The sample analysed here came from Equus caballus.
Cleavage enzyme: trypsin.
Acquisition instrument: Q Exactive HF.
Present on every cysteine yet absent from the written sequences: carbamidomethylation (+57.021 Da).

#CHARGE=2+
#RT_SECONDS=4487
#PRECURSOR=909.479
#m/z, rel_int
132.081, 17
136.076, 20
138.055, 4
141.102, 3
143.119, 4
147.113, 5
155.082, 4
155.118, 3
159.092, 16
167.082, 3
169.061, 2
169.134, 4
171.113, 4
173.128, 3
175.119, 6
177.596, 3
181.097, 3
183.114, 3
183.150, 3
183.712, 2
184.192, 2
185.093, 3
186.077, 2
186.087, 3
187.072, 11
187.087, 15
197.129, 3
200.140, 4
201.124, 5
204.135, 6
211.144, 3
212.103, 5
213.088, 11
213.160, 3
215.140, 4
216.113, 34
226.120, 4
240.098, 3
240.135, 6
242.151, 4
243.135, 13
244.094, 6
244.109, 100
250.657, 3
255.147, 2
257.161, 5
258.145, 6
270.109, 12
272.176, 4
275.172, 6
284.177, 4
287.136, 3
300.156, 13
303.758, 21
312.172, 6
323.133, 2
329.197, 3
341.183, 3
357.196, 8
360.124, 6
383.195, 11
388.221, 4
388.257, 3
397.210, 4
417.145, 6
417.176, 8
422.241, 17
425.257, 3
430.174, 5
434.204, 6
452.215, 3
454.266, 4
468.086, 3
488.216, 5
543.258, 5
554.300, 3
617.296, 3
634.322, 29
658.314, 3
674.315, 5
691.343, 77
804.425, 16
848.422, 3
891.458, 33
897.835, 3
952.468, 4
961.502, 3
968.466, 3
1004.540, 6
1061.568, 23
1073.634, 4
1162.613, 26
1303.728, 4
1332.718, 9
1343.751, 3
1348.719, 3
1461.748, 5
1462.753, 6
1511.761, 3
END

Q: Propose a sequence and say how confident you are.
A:
#1 GWIEGLTGLSIGPDFQK (prob. 0.99)

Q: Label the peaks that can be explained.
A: 143.119: int GL-CO | 147.113: y1 | 155.082: int GP | 159.092: imm. W | 169.061: int EG-H2O | 171.113: int GL | 173.128: int LS-CO | 183.114: int LS-H2O | 185.093: int PD-CO | 187.072: int EG | 197.129: int LT-H2O | 201.124: int LS | 213.088: int PD | 215.140: int LT | 216.113: a2 | 243.135: int IE | 244.109: b2 | 257.161: y2-H2O | 258.145: y2-NH3 | 270.109: int GPD | 275.172: y2 | 300.156: int IEG | 329.197: a3 | 357.196: b3 | 383.195: int IGPD | 417.176: int GPDF | 422.241: y3 | 488.216: int PDFQ | 543.258: b5 | 617.296: y5-NH3 | 634.322: y5 | 674.315: y6-NH3 | 691.343: y6 | 804.425: y7 | 891.458: y8 | 1004.540: y9 | 1061.568: y10 | 1162.613: y11 | 1332.718: y13